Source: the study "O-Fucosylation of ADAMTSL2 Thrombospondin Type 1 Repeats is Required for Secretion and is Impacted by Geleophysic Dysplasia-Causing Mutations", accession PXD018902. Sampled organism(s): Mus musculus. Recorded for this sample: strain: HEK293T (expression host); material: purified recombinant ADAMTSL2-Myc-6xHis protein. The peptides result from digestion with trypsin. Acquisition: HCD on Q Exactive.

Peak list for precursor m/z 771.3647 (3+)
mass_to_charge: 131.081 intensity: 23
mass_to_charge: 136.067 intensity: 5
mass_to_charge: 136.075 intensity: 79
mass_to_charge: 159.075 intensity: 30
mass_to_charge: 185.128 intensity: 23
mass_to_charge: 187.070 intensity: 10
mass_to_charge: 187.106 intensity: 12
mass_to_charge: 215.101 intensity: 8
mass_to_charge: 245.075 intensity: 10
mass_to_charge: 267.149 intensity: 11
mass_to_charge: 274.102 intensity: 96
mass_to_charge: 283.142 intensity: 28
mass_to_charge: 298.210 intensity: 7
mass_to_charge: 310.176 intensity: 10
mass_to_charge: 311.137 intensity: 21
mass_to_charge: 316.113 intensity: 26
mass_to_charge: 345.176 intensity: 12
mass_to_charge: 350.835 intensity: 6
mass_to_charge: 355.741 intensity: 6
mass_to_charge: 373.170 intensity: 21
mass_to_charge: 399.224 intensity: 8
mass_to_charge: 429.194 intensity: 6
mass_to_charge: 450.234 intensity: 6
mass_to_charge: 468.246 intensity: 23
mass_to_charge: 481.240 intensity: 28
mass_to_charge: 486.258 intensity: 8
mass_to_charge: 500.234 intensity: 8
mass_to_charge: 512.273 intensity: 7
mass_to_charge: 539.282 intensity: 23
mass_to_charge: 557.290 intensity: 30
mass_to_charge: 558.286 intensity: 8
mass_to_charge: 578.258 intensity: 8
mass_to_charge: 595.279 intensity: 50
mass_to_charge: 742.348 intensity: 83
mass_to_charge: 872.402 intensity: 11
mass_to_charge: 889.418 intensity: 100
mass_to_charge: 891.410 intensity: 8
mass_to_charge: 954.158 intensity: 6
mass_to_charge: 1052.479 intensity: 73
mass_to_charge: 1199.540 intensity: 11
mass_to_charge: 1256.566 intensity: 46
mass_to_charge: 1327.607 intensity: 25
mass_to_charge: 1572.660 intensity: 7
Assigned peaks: y2+ = 310.176; y4+ = 481.240; y5+ = 595.279; y6+ = 742.348; y7+ = 889.418; y8+ = 1052.479; y9+ = 1199.540; y10+ = 1256.566; y11+ = 1327.607; b2+ = 159.075; b3+ = 274.102; b4+ = 373.170; b5+ = 486.258; b6+ = 557.290; y5-NH3+ = 578.258; b5-H2O+ = 468.246; b6-H2O+ = 539.282; a2+ = 131.081; a4+ = 345.176; internal LA = 185.128; internal AD = 187.070; internal DV-CO = 187.106; internal DV = 215.101; internal DE = 245.075; internal FY-CO = 283.142; internal LAL = 298.210; internal FY = 311.137; internal ADE = 316.113; internal ADVL = 399.224; internal LADE = 429.194; Imm-Y = 136.075
Call: SADVLALADEAGFYFFNGNYK
Conf.: high, 99%
Modified residues: none | Formula: C108H150N24O33 | Calculated mass: 2311.0797 Da | Precursor mass error: -3.2 ppm | Matched intensity: 91% | Cleavages seen: 14 of 20 | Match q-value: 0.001 | Measured neutral mass: 2311.072 Da | Residues whose order the peaks leave open: S1-A2, L7-E10, G18-N19, Y20-K21